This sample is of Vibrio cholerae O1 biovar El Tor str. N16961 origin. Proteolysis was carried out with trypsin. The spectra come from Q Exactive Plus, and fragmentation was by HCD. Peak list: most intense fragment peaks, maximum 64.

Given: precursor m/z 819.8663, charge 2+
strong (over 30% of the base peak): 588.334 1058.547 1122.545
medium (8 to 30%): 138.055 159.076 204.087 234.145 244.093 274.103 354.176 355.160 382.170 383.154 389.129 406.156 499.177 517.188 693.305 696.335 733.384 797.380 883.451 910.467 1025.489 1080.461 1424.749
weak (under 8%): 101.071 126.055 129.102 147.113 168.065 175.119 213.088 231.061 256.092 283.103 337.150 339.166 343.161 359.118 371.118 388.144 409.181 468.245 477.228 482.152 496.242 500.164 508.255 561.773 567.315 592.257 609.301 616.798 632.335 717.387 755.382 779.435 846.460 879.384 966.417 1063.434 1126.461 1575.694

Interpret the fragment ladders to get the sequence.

Given a precursor m/z of 819.8663 and a charge of 2+, the neutral mass equals 1637.718 Da.

y series | from C-terminus | start H2O + H+ (19.018):
y1 175.119: +156.101 = R
y3 409.181: +234.062 = possibly C + M, or M(+15.99) + S (order not shown)
y4 508.255: +99.074 = V
y5 609.301: +101.046 = T
y6 696.335: +87.034 = S
y7 797.380: +101.045 = T
y8 910.467: +113.087 = L/I
y9 1025.489: +115.022 = D
y10 1122.545: +97.056 = P
Gap between the last y ion and the whole peptide (MH+): 516.18 = a gap, left open

b ladder, read from the N-terminal end, beginning with a proton (1.007):
b2 159.076: +158.069 = possibly A + S, or G + T (order not shown)
b3 274.103: +115.027 = D
b4 389.129: +115.026 = D
b5 517.188: +128.059 = Q

Putting the steps together: [158.069]DDQPDLTSTV[234.062]R. This is not a full sequence. Any L could be I.

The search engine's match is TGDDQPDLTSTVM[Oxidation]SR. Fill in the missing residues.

The gap of 158.069 is TG, calculated 158.069.
The gap of 234.062 is M[Oxidation]S, calculated 234.067.
Peptide mass: 1637.720 Da (calculated).

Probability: 99%
Labelled peaks: 101.07 (Q immonium), 159.08 (b(2)), 175.12 (y(1)), 213.09 (int PD), 231.06 (int DD), 244.09 (int DQ), 256.09 (b(3)-H2O), 274.10 (b(3)), 359.12 (int DDQ), 371.12 (b(4)-H2O), 389.13 (b(4)), 409.18 (y(3)), 499.18 (b(5)-H2O), 500.16 (b(5)-NH3), 508.26 (y(4)), 517.19 (b(5)), 561.77 (y(10)++), 609.30 (y(5)), 616.80 (y(11)-H2O++), 632.34 (y(6)-CH4SO), 696.34 (y(6)), 733.38 (y(7)-CH4SO), 797.38 (y(7)), 846.46 (y(8)-CH4SO), 910.47 (y(8)), 1025.49 (y(9)), 1058.55 (y(10)-CH4SO), 1122.55 (y(10))